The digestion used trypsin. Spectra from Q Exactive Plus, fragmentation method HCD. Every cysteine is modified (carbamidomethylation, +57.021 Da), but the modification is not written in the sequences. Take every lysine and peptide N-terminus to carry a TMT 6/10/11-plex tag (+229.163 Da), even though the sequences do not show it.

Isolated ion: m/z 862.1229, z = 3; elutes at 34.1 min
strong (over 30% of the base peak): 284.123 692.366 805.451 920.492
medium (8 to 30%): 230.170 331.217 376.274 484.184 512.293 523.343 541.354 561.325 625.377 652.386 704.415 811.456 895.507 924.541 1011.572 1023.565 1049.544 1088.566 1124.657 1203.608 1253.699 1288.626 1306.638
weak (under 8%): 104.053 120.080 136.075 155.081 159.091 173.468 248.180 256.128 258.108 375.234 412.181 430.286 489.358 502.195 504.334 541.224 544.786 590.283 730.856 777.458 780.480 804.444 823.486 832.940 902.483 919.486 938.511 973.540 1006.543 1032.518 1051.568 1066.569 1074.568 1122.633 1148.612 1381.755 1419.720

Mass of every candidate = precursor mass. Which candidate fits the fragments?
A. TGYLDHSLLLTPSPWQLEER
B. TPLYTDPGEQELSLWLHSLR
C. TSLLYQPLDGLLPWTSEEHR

(B)
b and y ion matches: 1 for A, 16 for B and 1 for C.

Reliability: 99%
Labelled peaks: {"immonium Y": 136.075, "PG internal": 155.081, "immonium W": 159.091, "whole tag": 230.170, "EQ internal": 258.108, "PGE internal": 284.123, "b1": 331.217, "y3": 375.234, "PGEQ internal": 412.181, "y4": 512.293, "b3-H2O": 523.343, "PGEQE internal": 541.224, "b3": 541.354, "PLYTD internal": 590.283, "y5": 625.377, "b4": 704.415, "y6": 811.456, "y14 2+": 832.940, "b6-H2O": 902.483, "b6": 920.492, "y7": 924.541, "y8": 1011.572, "b8": 1074.568, "y9": 1124.657, "b9": 1203.608, "y10": 1253.699, "y11": 1381.755}